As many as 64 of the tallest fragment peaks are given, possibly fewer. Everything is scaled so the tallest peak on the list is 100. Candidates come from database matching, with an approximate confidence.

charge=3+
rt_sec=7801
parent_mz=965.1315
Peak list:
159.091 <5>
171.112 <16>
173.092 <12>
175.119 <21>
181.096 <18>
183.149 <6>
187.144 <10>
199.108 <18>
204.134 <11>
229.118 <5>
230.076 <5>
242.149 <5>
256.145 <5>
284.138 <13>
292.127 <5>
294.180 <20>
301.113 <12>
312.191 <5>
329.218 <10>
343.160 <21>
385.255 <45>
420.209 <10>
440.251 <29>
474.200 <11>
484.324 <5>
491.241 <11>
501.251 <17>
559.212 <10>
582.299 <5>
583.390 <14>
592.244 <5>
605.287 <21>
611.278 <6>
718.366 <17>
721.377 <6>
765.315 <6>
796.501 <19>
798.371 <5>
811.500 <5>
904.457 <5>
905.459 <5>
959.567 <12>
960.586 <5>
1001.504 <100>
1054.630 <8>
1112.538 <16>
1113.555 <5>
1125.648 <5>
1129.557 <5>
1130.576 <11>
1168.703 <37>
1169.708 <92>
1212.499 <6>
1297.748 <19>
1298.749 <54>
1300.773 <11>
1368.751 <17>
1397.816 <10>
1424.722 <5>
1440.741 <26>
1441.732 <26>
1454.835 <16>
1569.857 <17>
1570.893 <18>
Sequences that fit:
* LDNMYQFDNAQLPTLQPWINASEGK	0.99
Elemental formula: C129H193N33O41S | Error: -0.9 ppm | Backbone bonds with an ion: 14 of 24 | From protein: Oligopeptide ABC transporter, periplasmic oligopeptide-binding protein (SPO0560, Q5LVY4) | Organism: Ruegeria pomeroyi | Residues the ladder does not order: L1-D2, Y5-Q6, F7-A10, Q11-L12, P13-L15, S22-E23, G24-K25
Assigned peaks: 159.091 = immonium W | 204.134 = y2 | 229.118 = b2 | 294.180 = int. LPT-H2O | 301.113 = int. DNA | 312.191 = int. LPT | 343.160 = b3 | 420.209 = y4 | 440.251 = int. QLPT | 474.200 = b4 | 491.241 = y5 | 501.251 = y9^2 | 582.299 = int. PWINA | 605.287 = y6 | 718.366 = y7 | 765.315 = b6 | 904.457 = y8 | 905.459 = y8 13C | 1001.504 = y9 | 1112.538 = y10-NH3 | 1129.557 = y10 | 1212.499 = b10 | 1440.741 = y13 | 1441.732 = y13 13C

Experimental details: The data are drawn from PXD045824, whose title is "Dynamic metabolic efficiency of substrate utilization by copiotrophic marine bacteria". The study covers Alteromonas macleodii and Ruegeria pomeroyi DSS-3. Sample conditions: strain: DSS-3; material: cells; medium: acetate. enzyme=trypsin. The spectra were recorded on Orbitrap Fusion.